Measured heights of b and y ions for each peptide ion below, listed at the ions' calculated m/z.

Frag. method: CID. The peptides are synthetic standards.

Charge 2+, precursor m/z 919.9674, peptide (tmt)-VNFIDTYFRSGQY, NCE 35
- (310.14, 10) (y2+)
- (329.24, 150) (b1+)
- (443.28, 100) (b2+)
- (511.24, 10) (y8++)
- (568.75, 20) (y9++)
- (590.35, 140) (b3+)
- (610.29, 50) (y5+)
- (693.37, 150) (b9++)
- (703.43, 150) (b4+)
- (736.89, 20) (b10++)
- (755.85, 30) (y12++)
- (757.36, 150) (y6+)
- (765.40, 80) (b11++)
- (818.46, 999) (b5+)
- (829.43, 150) (b12++)
- (1021.47, 979) (y8+)
- (1082.57, 90) (b7+)
- (1136.50, 190) (y9+)
- (1229.64, 100) (b8+)
- (1249.58, 160) (y10+)
- (1385.74, 20) (b9+)
- (1396.65, 110) (y11+)
- (1510.70, 180) (y12+)

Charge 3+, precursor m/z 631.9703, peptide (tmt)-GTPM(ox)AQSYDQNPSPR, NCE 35
- (272.17, 172) (y2+)
- (285.65, 11) (y5++)
- (287.19, 34) (b1+)
- (359.20, 103) (y3+)
- (388.24, 207) (b2+)
- (407.20, 115) (y7++)
- (456.26, 999) (y4+)
- (485.29, 57) (b3+)
- (488.73, 184) (y8++)
- (532.24, 585) (y9++)
- (570.30, 367) (y5+)
- (596.27, 264) (y10++)
- (698.36, 218) (y6+)
- (703.36, 276) (b5+)
- (705.31, 46) (y12++)
- (753.84, 46) (y13++)
- (804.36, 69) (y14++)
- (813.38, 517) (y7+)
- (831.42, 425) (b6+)
- (918.46, 149) (b7+)
- (976.45, 344) (y8+)
- (1063.48, 299) (y9+)
- (1081.52, 80) (b8+)
- (1196.55, 23) (b9+)
- (1438.65, 11) (b11+)

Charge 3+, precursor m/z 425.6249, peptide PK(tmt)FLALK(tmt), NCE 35
- (228.16, 10) (b2++)
- (245.18, 10) (y2++)
- (301.70, 579) (b3++)
- (337.24, 60) (y4++)
- (358.24, 579) (b4++)
- (376.28, 569) (y1+)
- (393.76, 969) (b5++)
- (410.78, 60) (y5++)
- (450.30, 509) (b6++)
- (455.32, 250) (b2+)
- (489.36, 779) (y2+)
- (560.40, 999) (y3+)
- (589.41, 30) (y6++)
- (602.39, 190) (b3+)
- (673.48, 60) (y4+)
- (715.47, 10) (b4+)
- (786.51, 10) (b5+)

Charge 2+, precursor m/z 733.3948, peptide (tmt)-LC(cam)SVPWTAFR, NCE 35
- (322.19, 20) (y2+)
- (343.25, 240) (b1+)
- (393.22, 110) (y3+)
- (438.74, 20) (y7++)
- (494.27, 40) (y4+)
- (503.28, 180) (b2+)
- (562.27, 70) (y9++)
- (590.32, 290) (b3+)
- (680.35, 60) (y5+)
- (689.39, 999) (b4+)
- (777.40, 639) (y6+)
- (786.44, 30) (b5+)
- (876.47, 120) (y7+)
- (963.50, 270) (y8+)
- (972.52, 120) (b6+)
- (1073.57, 170) (b7+)
- (1123.54, 430) (y9+)
- (1144.60, 150) (b8+)
- (1291.67, 250) (b9+)

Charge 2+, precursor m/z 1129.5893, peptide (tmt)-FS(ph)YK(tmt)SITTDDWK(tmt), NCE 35
- (376.28, 60) (y1+)
- (377.24, 20) (b1+)
- (544.24, 50) (b2+)
- (562.36, 729) (y2+)
- (677.38, 290) (y3+)
- (733.89, 20) (b8++)
- (776.44, 10) (y9++)
- (792.41, 40) (y4+)
- (848.92, 30) (b10++)
- (857.97, 70) (y10++)
- (893.46, 80) (y5+)
- (941.96, 999) (b11++)
- (994.50, 160) (y6+)
- (1064.56, 70) (b4+)
- (1107.59, 100) (y7+)
- (1194.62, 120) (y8+)
- (1365.72, 10) (b7+)
- (1466.77, 10) (b8+)
- (1551.88, 50) (y9+)
- (1581.80, 120) (b9+)
- (1696.82, 210) (b10+)
- (1714.94, 70) (y10+)

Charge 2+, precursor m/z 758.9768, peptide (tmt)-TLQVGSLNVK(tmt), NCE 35
- (331.22, 240) (b1+)
- (376.28, 699) (y1+)
- (444.30, 230) (b2+)
- (473.30, 20) (y7++)
- (475.34, 180) (y2+)
- (572.36, 879) (b3+)
- (589.39, 350) (y3+)
- (593.87, 10) (y9++)
- (671.43, 619) (b4+)
- (702.47, 180) (y4+)
- (728.45, 250) (b5+)
- (789.50, 190) (y5+)
- (815.48, 190) (b6+)
- (846.52, 999) (y6+)
- (928.57, 270) (b7+)
- (945.59, 569) (y7+)
- (1042.61, 290) (b8+)
- (1073.65, 310) (y8+)
- (1141.68, 380) (b9+)
- (1186.74, 300) (y9+)

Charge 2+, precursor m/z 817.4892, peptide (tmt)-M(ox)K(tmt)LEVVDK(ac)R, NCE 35
- (329.70, 10) (y5++)
- (345.22, 999) (y2+)
- (460.25, 20) (y3+)
- (488.80, 10) (b4++)
- (559.32, 10) (y4+)
- (587.87, 10) (b6++)
- (629.39, 40) (y8++)
- (645.38, 20) (b7++)
- (658.39, 110) (y5+)
- (730.43, 50) (b8++)
- (734.46, 20) (b2+)
- (787.43, 190) (y6+)
- (847.55, 10) (b3+)
- (900.51, 30) (y7+)
- (976.59, 60) (b4+)
- (1075.66, 20) (b5+)
- (1174.73, 20) (b6+)
- (1257.77, 20) (y8+)
- (1289.75, 739) (b7+)
- (1459.86, 30) (b8+)

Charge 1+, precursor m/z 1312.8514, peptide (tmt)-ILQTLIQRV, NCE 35
- (402.25, 10) (y3+)
- (456.34, 150) (b2+)
- (515.33, 30) (y4+)
- (584.40, 380) (b3+)
- (628.41, 70) (y5+)
- (685.44, 519) (b4+)
- (729.46, 40) (y6+)
- (798.53, 939) (b5+)
- (857.52, 40) (y7+)
- (911.61, 999) (b6+)
- (970.60, 50) (y8+)
- (1039.67, 659) (b7+)
- (1195.77, 669) (b8+)